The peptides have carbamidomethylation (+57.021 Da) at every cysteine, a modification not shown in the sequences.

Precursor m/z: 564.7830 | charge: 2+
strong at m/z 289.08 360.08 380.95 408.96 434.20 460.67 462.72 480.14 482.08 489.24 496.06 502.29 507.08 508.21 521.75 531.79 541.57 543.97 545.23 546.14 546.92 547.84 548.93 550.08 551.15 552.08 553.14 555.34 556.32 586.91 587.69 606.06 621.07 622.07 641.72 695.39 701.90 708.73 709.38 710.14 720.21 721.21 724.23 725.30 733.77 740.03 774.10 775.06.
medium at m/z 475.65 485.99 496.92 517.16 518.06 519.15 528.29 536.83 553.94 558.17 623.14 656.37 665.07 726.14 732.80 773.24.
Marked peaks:
289.08  y2+ +NR
360.08  y3+ +A
507.08  y4+ +F
621.07  y5+ +N
720.21  y6+ +V
434.20  y7++ +F
462.72  y8++ +G
408.96  b4+
508.21  b5+ +V
721.21  y6+ iso1
Proposed peptides:
1) GFGFVNFANR, 99%
Modifications: none
Elemental formula: C53H73N15O13
Mass error: +0.2 ppm
Observed mass: 1127.551 Da
Residues whose order the peaks leave open: G1-F2, N9-R10

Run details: Digestion protease: trypsin. Acquired with CID fragmentation. The fragment scans are low resolution (about ±0.5 m/z).